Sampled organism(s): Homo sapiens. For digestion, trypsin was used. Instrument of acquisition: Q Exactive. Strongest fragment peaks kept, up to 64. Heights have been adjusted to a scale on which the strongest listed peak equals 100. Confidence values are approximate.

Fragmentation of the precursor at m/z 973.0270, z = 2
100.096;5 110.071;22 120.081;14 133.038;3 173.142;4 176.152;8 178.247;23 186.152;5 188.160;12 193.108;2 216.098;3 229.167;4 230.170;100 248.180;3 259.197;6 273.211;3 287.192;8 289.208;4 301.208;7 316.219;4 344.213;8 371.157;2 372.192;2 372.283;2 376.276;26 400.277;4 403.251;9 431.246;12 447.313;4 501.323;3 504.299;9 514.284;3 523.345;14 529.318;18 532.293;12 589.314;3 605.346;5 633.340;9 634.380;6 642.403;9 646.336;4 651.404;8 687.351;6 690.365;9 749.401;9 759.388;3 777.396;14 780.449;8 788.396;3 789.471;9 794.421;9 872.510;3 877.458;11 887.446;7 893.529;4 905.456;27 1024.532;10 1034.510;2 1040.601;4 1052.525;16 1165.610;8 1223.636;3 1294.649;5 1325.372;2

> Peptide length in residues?
Peptide length = 14 residues.

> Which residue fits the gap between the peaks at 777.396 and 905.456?
Gap of 128.060 observed, consistent with residue mass 128.059 for glutamine (Q).

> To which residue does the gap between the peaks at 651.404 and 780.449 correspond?
The observed gap, 129.045, agrees with the residue mass of glutamate (E), 129.043.

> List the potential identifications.
[+229.1629]-GGSTTGSQFLEQFK[+229.1629], 99%

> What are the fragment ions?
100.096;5 [?] 110.071;22 [?] 120.081;14 [immonium F] 133.038;3 [?] 173.142;4 [?] 176.152;8 [?] 178.247;23 [?] 186.152;5 [?] 188.160;12 [?] 193.108;2 [?] 216.098;3 [int(SQ)] 229.167;4 [?] 230.170;100 [whole tag] 248.180;3 [?] 259.197;6 [a1] 273.211;3 [?] 287.192;8 [b1] 289.208;4 [?] 301.208;7 [?] 316.219;4 [a2] 344.213;8 [b2] 371.157;2 [?] 372.192;2 [?] 372.283;2 [?] 376.276;26 [y1] 400.277;4 [?] 403.251;9 [a3] 431.246;12 [b3] 447.313;4 [?] 501.323;3 [?] 504.299;9 [a4] 514.284;3 [b4-H2O] 523.345;14 [y2] 529.318;18 [?] 532.293;12 [b4] 589.314;3 [?] 605.346;5 [a5] 633.340;9 [b5] 634.380;6 [y3-NH3] 642.403;9 [?] 646.336;4 [?] 651.404;8 [y3] 687.351;6 [?] 690.365;9 [b6] 749.401;9 [y11-NH3++] 759.388;3 [b7-H2O] 777.396;14 [b7] 780.449;8 [y4] 788.396;3 [?] 789.471;9 [?] 794.421;9 [?] 872.510;3 [?] 877.458;11 [a8] 887.446;7 [b8-H2O] 893.529;4 [y5] 905.456;27 [b8] 1024.532;10 [a9] 1034.510;2 [b9-H2O] 1040.601;4 [y6] 1052.525;16 [b9] 1165.610;8 [b10] 1223.636;3 [?] 1294.649;5 [b11] 1325.372;2 [?]